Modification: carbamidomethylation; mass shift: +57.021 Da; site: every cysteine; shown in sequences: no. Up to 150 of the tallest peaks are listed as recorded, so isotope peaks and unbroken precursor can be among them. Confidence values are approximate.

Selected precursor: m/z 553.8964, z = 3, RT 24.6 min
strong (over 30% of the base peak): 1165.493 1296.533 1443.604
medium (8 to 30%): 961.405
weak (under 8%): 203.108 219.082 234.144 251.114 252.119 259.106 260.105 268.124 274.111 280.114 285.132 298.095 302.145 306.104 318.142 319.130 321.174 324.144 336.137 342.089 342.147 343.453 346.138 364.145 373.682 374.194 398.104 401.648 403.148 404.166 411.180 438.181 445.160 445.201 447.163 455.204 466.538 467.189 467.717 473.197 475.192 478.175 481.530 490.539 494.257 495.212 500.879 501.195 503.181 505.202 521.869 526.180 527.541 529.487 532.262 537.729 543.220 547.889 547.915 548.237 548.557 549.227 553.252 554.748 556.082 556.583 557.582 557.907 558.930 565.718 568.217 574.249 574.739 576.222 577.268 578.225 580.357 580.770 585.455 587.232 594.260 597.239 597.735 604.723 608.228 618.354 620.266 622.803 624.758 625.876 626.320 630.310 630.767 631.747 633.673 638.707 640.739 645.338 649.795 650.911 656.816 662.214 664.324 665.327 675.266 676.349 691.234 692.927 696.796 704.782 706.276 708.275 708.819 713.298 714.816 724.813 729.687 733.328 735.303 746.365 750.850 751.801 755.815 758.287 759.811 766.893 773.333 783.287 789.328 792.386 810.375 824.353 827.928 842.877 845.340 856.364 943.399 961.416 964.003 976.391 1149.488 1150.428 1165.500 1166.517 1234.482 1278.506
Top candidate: DTFMGFHCGNTASSK
Reliability: 99%
PTMs: only the fixed ones | Molecular formula: C69H102N20O24S2 | Calculated monoisotopic mass: 1658.6817 Da | Matched intensity: 53% | Bonds covered: 8 of 14 | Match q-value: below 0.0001 | Residues the ladder does not order: D1-T2, G5-F6, G9-A12, S14-K15
Fragment ions:
y13 1443.604
y12 1296.533
b3-H2O 346.138
y7 664.324
y8 824.353
parent-H2O(3+) 547.889
y11-H2O(2+) 574.249
b3 364.145
y7 isotope 665.327
y13-H2O(2+) 713.298
y3 321.174
y11 1165.500
y8-NH3(2+) 404.166
y9 961.416
y11-NH3(2+) 574.739
FH internal 285.132
y2 234.144
MGFH internal 473.197
HC internal 298.095
FHC internal 445.160
y9-H2O 943.399
FMG internal 336.137

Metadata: The peptides come from proteins digested with trypsin.